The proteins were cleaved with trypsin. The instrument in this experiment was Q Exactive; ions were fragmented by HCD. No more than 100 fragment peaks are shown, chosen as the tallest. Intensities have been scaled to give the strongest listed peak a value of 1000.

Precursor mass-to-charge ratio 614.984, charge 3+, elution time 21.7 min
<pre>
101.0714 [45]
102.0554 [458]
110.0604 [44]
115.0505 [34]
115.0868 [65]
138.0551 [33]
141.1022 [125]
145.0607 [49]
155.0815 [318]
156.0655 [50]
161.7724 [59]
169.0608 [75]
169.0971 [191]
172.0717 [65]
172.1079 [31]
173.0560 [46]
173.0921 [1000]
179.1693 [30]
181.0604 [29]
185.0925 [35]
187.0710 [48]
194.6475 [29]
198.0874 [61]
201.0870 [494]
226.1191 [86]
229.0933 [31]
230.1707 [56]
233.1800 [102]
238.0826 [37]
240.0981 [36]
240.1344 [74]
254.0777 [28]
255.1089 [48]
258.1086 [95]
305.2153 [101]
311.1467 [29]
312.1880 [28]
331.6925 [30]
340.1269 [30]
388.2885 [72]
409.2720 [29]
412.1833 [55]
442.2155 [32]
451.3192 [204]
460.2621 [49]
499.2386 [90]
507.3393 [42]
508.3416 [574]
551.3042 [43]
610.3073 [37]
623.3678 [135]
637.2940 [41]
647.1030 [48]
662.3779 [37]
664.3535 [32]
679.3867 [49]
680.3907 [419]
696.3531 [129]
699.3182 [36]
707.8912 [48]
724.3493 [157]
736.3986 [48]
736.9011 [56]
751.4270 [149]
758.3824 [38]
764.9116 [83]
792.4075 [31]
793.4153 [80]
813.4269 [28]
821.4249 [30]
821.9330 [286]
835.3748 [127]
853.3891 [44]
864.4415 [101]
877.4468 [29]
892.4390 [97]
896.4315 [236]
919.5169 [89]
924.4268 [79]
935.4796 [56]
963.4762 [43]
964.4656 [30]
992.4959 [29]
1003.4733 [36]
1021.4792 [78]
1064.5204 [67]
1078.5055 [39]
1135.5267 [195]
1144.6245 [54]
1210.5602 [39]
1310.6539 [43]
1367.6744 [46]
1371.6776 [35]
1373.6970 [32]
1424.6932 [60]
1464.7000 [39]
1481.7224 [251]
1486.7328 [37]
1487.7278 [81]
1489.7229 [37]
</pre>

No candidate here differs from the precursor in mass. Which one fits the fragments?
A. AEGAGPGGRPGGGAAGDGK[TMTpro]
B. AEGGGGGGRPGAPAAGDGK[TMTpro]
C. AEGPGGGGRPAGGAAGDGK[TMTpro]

It's B: AEGGGGGGRPGAPAAGDGK[TMTpro]. Number of matched b and y ions: 12 for A, 20 for B and 13 for C.

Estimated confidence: near certain
Fragment annotation: immonium E 102.0554; internal GG 115.0505; internal AP-CO 141.1022; internal GD-CO 145.0607; internal PG 155.0815; internal EG-H2O 169.0608; internal AP 169.0971; internal GGG 172.0717; internal GD 173.0560; a2 173.0921; internal EG 187.0710; b2 201.0870; internal PGA 226.1191; internal GGGG 229.0933; b3-H2O 240.0981; internal APA 240.1344; b3 258.1086; whole tag 305.2153; y3++ 312.1880; y4-H2O++ 331.6925; internal PAAGD 412.1833; y1 451.3192; y7++ 460.2621; y2 508.3416; y3 623.3678; y4-H2O 662.3779; y4 680.3907; b9 699.3182; y13++ 707.8912; y14++ 736.3986; y14++ 13C 736.9011; y5 751.4270; y15++ 764.9116; y16++ 793.4153; y17-NH3++ 813.4269; y17++ 821.9330; b11-H2O 835.3748; b11 853.3891; y18-H2O++ 877.4468; a12 896.4315; y7 919.5169; b12 924.4268; b13-H2O 1003.4733; b13 1021.4792; y10 1144.6245